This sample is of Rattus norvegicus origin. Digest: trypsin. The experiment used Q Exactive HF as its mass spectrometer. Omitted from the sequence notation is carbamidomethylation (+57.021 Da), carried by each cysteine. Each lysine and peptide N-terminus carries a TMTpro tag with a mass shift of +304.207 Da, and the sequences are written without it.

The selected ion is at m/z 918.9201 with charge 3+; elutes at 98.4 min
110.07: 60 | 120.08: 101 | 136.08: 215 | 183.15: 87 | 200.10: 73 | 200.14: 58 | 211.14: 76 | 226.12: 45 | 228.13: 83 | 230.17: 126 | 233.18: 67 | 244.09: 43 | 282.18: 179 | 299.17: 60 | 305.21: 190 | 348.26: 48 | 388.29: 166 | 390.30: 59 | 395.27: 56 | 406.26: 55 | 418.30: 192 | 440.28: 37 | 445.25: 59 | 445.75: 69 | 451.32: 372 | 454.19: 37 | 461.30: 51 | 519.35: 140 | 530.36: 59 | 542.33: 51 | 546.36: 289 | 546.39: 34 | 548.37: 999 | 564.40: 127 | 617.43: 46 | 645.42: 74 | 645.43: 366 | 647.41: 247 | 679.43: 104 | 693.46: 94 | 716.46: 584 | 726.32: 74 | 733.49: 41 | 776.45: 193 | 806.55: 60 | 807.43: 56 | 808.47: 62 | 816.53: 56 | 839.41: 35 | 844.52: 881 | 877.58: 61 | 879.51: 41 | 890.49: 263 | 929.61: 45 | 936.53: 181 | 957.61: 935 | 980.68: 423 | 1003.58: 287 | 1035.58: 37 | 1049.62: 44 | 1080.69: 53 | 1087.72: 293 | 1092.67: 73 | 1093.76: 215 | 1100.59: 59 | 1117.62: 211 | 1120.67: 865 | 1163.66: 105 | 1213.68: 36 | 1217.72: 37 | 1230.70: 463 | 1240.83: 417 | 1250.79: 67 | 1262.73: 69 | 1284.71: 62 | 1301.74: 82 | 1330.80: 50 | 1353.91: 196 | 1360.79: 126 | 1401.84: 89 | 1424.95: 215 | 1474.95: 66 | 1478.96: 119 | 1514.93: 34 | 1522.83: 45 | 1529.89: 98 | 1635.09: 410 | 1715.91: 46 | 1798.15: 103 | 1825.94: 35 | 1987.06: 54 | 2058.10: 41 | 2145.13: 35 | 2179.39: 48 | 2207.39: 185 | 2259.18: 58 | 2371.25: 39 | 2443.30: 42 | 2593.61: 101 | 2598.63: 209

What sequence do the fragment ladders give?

Precursor at m/z 918.9201 and 3+, hence neutral mass 2753.738 Da.

Here is the y series, read from the C-terminus and starting from water plus a proton (19.018):
y1 451.32: +432.30 = K(+304.21)
y2 548.37: +97.05 = P
y3 980.68: +432.31 = K(+304.21)
y4 1093.76: +113.08 = L/I
y5 1240.83: +147.07 = F
y6 1353.91: +113.08 = L/I
y7 1424.95: +71.04 = A
y9 1635.09: +210.14 = possibly L/I + P (order not shown)
y10 1798.15: +163.06 = Y
Interval from the last y ion to the full peptide (MH+): 956.60 = residues not identified by this step

b ions: N-terminus first, starting mass one proton (1.007):
b1 418.30: +417.29 = L/I with the terminal +304.21
b2 546.36: +128.06 = Q
b3 645.43: +99.07 = V
b4 716.46: +71.03 = A
b5 844.52: +128.06 = Q
b6 957.61: +113.09 = L/I
b7 1120.67: +163.06 = Y
b8 1217.72: +97.05 = P
b9 1330.80: +113.08 = L/I
b10 1401.84: +71.04 = A
b11 1514.93: +113.09 = L/I
b ion 2207.39: +692.46 = residues not identified by this step
Gap between the last b ion and the whole peptide (MH+, less water): 529.35 = possibly K(+304.21) + P (order not shown)

LQVAQLYPIAIFIKPK matches; calculated mass 2753.739 Da. The ladders do not distinguish L from I.

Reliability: 0.99
Assignments: y1 at 451.32, y2 at 548.37, y3 at 980.68, y4 at 1093.76, y5 at 1240.83, y6 at 1353.91, y7 at 1424.95, y9 at 1635.09, y10 at 1798.15, b1 at 418.30, b2 at 546.36, b3 at 645.43, b4 at 716.46, b5 at 844.52, b6 at 957.61, b7 at 1120.67, b8 at 1217.72, b9 at 1330.80, b10 at 1401.84, b11 at 1514.93, b14 at 2207.39, y2-H2O at 530.36, a1 at 390.30, a3 at 617.43, a5 at 816.53, a6 at 929.61, a7 at 1092.67, a14 at 2179.39, int PI-CO at 183.15, int AQ at 200.10, int QV-CO at 200.14, int PI at 211.14, int QV at 228.13, int PIA at 282.18, int QVA at 299.17, int PIAI at 395.27, int YPIA at 445.25, int PIAIF at 542.33, int IK at 546.39, int FIK at 693.46, int IFIK at 806.55, Imm-F at 120.08, Imm-Y at 136.08, tag ion at 305.21